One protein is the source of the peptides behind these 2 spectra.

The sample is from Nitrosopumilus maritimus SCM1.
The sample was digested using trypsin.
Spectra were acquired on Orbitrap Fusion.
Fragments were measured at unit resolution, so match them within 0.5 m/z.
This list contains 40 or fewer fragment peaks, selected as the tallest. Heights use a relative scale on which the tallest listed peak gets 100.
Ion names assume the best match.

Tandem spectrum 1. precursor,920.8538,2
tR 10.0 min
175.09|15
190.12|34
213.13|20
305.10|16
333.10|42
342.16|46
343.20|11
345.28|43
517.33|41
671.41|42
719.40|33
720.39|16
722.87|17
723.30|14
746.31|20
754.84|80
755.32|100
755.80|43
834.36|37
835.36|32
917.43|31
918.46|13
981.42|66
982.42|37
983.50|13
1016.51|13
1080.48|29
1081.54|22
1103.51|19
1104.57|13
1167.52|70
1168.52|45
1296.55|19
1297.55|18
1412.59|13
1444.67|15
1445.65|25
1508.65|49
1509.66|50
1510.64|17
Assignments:
y1 +R 175.09
y3 +GI 345.28
y5 +GD 517.33
y7 +SD 719.40
y8 +D 834.36
y9 +M[+15.9949] 981.42
y10 +V 1080.48
y11 +S 1167.52
y12 +E 1296.55
y14 +PD 1508.65
y14 2+ 754.84
b3 +DGC[+57.0215] 333.10
a3 305.10
y7 iso1 720.39
y9 iso1 982.42
y10 iso1 1081.54
y11 iso1 1168.52
y12 iso1 1297.55
y14 iso1 1509.66
Top hit: DGC[+57.0215]PDESVM[+15.9949]DSDGDGIR (0.99)

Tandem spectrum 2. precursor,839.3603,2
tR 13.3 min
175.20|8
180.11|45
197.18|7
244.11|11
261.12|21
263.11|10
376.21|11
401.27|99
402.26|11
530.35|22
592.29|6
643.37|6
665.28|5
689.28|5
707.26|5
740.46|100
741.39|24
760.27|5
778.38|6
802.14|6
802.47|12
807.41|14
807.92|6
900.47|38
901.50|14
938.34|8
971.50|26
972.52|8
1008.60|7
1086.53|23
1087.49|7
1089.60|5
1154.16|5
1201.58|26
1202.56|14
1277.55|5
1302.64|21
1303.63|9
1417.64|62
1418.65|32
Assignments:
y1 +R 175.20
y3 +PE 401.27
y4 +E 530.35
y5 +L 643.37
y6 +P 740.46
y7 +C[+57.0215] 900.47
y8 +A 971.50
y9 +D 1086.53
y10 +D 1201.58
y11 +T 1302.64
y12 +D 1417.64
b2 +IM[+15.9949] 261.12
b3 +D 376.21
b5 +TD 592.29
b6 +D 707.26
b7 +A 778.38
b8 +C[+57.0215] 938.34
b11 +PLE 1277.55
b2-NH3 244.11
b6-H2O 689.28
b7-H2O 760.27
y3 iso1 402.26
y6 iso1 741.39
y7 iso1 901.50
y8 iso1 972.52
y9 iso1 1087.49
y10 iso1 1202.56
y11 iso1 1303.63
y12 iso1 1418.65
Top hit: IM[+15.9949]DTDDAC[+57.0215]PLEPER (0.99)

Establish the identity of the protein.
AAA ATPase containing von Willebrand factor type A (VWA) domain (Nmar_1528, A9A4X0).

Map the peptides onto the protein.
IMDTDDACPLEPER (255-268), DGCPDESVMDSDGDGIR (434-450).

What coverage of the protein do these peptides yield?
31 out of 792 residues (4%).